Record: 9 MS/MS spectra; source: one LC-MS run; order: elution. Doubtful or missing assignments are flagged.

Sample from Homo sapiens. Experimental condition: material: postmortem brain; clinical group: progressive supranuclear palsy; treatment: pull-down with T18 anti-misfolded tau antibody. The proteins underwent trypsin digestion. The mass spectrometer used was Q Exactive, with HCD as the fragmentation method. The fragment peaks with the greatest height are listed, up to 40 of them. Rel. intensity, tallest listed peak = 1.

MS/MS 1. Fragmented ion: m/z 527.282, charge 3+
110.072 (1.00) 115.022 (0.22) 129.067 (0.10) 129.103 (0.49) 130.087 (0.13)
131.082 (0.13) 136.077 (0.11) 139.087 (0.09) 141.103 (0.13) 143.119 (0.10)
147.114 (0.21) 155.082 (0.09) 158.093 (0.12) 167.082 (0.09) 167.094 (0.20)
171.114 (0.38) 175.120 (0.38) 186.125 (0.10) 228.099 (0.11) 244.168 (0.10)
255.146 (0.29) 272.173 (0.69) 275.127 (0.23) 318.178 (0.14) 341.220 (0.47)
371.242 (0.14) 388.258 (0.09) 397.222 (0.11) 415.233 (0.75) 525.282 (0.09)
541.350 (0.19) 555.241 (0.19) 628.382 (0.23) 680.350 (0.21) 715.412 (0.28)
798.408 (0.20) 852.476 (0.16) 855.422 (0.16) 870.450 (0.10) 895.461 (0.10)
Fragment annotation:
ion	m/z
y1	147.114
y3 2+	131.082
y4	318.178
y5	415.233
y7	680.350
b1	171.114
y1-H2O	129.103
y1-NH3	130.087
y2-H2O	186.125
a1	143.119
H immonium	110.072
Likeliest peptide: [Carbamidomethyl]-IGSTENLKHQPGGGK
Posterior probability: 20%
Other candidates: IGSTENLK[Carbamidomethyl]HQPGGGK (10%); IGSTE[Carbamidomethyl]NLKHQPGGGK (10%)

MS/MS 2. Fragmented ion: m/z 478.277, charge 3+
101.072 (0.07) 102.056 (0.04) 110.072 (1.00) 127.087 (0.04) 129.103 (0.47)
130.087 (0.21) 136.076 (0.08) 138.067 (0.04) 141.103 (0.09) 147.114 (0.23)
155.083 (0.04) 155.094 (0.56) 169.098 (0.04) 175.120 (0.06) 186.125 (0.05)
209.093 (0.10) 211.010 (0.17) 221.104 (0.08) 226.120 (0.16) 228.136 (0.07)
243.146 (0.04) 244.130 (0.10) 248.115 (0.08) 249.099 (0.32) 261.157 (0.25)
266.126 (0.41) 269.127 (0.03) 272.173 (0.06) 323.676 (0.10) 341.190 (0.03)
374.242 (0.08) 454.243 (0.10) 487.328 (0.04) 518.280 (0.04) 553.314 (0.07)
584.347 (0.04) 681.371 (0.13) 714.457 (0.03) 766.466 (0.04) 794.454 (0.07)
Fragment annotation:
ion	m/z
y1	147.114
y2	261.157
y3	374.242
y4	487.328
y6	714.457
y11 2+	584.347
b2	266.126
y1-H2O	129.103
y1-NH3	130.087
y2-H2O	243.146
y2-NH3	244.130
b2-H2O	248.115
b2-NH3	249.099
internal-PG-CO	127.087
internal-PG	155.083
internal-QP	226.120
internal-VQ	228.136
internal-PGGG	269.127
internal-PGGGK[Carbamidomethyl]	454.243
internal-PGGGK[Carbamidomethyl]V	553.314
Q immonium	101.072
H immonium	110.072
Likeliest peptide: HQPGGGK[Carbamidomethyl]VQIINK
Posterior probability: 70%
Other candidates: -

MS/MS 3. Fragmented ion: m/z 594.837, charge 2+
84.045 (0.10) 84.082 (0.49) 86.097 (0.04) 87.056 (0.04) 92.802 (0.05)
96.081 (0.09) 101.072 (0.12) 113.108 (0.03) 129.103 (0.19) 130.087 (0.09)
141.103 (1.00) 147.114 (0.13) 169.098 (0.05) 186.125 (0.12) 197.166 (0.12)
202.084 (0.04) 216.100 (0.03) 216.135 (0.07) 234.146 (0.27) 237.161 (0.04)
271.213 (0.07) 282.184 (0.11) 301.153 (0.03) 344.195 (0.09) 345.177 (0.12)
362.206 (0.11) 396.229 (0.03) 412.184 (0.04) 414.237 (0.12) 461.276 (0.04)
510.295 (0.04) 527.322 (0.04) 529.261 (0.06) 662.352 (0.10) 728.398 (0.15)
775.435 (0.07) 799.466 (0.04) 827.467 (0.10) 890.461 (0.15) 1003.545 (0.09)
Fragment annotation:
ion	m/z
y1	147.114
y2	234.146
y3	362.206
y4	461.276
y6	662.352
y7	775.435
y8	890.461
y9	1003.545
b1	186.125
b3	414.237
b4	527.322
b6	728.398
b7	827.467
y1-H2O	129.103
y1-NH3	130.087
y2-H2O	216.135
y3-H2O	344.195
y3-NH3	345.177
b2-NH3	282.184
b3-H2O	396.229
b4-NH3	510.295
a2	271.213
internal-SN	202.084
internal-QS	216.100
internal-SNV	301.153
Q-NH3 immonium	84.045
K-NH3 immonium	84.082
L/I immonium	86.097
N immonium	87.056
Q immonium	101.072
Likeliest peptide: [Carbamidomethyl]-KLDLSNVQSK
Posterior probability: 85%
Other candidates: K[Carbamidomethyl]LDLSNVQSK (5%)
Intensity explained: 68% | Order not shown by the fragments: S5-N6

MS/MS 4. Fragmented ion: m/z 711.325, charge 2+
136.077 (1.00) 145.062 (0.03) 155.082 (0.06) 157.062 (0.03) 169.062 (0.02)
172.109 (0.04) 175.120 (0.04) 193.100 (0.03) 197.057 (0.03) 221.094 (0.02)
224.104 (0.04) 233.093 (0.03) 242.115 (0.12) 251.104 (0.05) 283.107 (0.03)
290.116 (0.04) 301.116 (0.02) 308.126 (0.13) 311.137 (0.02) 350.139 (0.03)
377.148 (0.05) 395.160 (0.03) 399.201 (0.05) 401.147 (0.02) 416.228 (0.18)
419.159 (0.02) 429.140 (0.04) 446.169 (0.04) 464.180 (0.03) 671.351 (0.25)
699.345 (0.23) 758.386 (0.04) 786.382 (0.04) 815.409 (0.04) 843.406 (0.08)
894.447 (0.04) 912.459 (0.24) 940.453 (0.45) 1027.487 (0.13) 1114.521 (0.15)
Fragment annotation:
ion	m/z
y1	175.120
y4	416.228
y7	699.345
y8	786.382
y9	843.406
y10	940.453
y11	1027.487
y12	1114.521
b2	145.062
b3	308.126
b4	395.160
y4-NH3	399.201
b3-H2O	290.116
b4-H2O	377.148
b5-H2O	464.180
internal-PG	155.082
internal-GY-CO	193.100
internal-GY	221.094
internal-SPG-H2O	224.104
internal-YS-H2O	233.093
internal-SPG	242.115
internal-YS	251.104
Y immonium	136.077
Likeliest peptide: SGYSSPGSPGT[Formyl]PGSR
Posterior probability: 40%
Other candidates: SGYSSPGS[Formyl]PGTPGSR (35%); SGYSS[Formyl]PGSPGTPGSR (15%)

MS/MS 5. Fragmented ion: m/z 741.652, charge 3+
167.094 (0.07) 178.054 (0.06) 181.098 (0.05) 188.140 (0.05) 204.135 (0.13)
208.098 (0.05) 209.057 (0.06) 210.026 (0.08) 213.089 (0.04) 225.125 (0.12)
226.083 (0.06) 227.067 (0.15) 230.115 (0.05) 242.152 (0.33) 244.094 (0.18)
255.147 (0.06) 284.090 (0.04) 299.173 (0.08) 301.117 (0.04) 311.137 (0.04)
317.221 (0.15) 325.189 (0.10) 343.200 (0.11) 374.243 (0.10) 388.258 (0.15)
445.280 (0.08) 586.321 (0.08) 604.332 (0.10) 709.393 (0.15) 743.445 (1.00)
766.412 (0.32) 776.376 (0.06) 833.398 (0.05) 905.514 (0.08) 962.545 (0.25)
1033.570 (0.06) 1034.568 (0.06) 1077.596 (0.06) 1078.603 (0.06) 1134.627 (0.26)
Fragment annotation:
ion	m/z
y3	317.221
y4	388.258
y6	604.332
y7	776.376
y8	833.398
b2	244.094
b3	301.117
y6-H2O	586.321
b2-H2O	226.083
b2-NH3	227.067
b3-NH3	284.090
internal-AGL	242.152
Likeliest peptide: DQGGYTMHQDQEGD[Carbamidomethyl]TDAGLK
Posterior probability: 15%
Other candidates: DQGGYTMH[Carbamidomethyl]QDQEGDTDAGLK (5%); DQGGYTM[Carbamidomethyl]HQDQEGDTDAGLK (5%)

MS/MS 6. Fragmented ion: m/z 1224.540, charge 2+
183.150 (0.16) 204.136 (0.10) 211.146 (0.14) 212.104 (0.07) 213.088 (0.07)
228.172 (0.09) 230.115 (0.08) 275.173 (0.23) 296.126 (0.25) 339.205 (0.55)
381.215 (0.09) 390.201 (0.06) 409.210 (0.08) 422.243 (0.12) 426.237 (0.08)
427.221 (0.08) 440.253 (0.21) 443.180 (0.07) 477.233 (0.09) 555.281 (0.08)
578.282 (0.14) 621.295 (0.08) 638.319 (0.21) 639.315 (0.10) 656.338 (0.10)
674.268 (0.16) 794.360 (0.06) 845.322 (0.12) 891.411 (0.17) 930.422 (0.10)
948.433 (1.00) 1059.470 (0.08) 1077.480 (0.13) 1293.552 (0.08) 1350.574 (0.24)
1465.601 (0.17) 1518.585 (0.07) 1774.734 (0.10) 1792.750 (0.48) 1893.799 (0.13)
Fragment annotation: nothing assigned
Likeliest peptide: no peptide assigned

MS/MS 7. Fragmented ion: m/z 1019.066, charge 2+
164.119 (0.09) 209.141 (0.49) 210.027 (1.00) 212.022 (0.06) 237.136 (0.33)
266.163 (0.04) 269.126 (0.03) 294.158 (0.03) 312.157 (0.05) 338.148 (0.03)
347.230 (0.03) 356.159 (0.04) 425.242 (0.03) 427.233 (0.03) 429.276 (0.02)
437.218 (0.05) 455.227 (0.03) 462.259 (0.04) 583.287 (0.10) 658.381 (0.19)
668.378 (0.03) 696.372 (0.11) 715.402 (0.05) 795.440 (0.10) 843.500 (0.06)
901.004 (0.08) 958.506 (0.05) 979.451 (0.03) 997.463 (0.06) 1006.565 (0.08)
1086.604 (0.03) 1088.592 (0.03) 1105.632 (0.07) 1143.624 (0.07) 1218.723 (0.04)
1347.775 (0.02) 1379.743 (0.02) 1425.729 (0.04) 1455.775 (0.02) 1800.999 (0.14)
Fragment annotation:
ion	m/z
y3	347.230
y4	462.259
y6	658.381
y7	843.500
y8	1006.565
y9	1105.632
y10	1218.723
y17	1800.999
y17 2+	901.004
b2	237.136
b13	1379.743
a2	209.141
internal-PGGG	269.126
internal-PVD	312.157
internal-PGGGS	356.159
internal-PVDL	425.242
internal-PGGGSV	455.227
Likeliest peptide: HVPGGGSVQIVYK[Carbamidomethyl]PVDLSK
Posterior probability: 90%
Other candidates: -
Intensity explained: 46% | Order not shown by the fragments: H1-V2, P3-Q9, P14-V15, L17-K19

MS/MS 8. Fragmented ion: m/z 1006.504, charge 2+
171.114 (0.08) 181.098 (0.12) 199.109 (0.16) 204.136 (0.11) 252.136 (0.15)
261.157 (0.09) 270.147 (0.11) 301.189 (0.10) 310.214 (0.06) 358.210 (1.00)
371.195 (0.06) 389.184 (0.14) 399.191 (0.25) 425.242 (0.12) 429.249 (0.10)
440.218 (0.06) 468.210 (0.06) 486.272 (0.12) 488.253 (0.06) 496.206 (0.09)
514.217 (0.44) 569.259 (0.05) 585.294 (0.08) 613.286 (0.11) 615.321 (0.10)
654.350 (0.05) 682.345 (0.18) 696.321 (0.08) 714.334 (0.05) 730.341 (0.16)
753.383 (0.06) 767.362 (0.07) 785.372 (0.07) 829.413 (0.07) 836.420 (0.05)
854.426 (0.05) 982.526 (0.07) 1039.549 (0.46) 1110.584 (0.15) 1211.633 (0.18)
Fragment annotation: nothing assigned
Likeliest peptide: none found

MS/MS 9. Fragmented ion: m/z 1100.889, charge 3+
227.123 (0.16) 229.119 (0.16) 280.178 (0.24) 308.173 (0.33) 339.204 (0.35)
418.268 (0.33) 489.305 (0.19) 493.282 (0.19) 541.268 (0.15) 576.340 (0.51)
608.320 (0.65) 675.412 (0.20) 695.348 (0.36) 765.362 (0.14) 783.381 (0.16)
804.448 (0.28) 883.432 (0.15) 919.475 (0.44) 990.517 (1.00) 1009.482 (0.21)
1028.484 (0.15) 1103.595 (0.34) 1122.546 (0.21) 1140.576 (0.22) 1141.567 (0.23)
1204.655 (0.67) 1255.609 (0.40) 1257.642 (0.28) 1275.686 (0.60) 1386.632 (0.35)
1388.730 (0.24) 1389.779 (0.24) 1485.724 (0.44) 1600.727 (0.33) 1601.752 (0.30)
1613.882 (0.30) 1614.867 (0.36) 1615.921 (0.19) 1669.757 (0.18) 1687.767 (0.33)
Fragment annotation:
ion	m/z
y4	418.268
y5	489.305
y6	576.340
y7	675.412
y8	804.448
y9	919.475
y10	990.517
y11	1103.595
y12	1204.655
y13	1275.686
y16	1613.882
b2	308.173
b5	608.320
b6	695.348
b8	883.432
b11	1140.576
b12	1255.609
b13	1386.632
b14	1485.724
b15	1600.727
b16	1687.767
b7-NH3	765.362
b10-H2O	1009.482
b11-H2O	1122.546
b16-H2O	1669.757
a2	280.178
internal-ID	229.119
internal-PQL	339.204
Likeliest peptide: H[Carbamidomethyl]LSNVSSTGSIDMVDSPQLATLADEVSASLAK
Posterior probability: 65%
Other candidates: -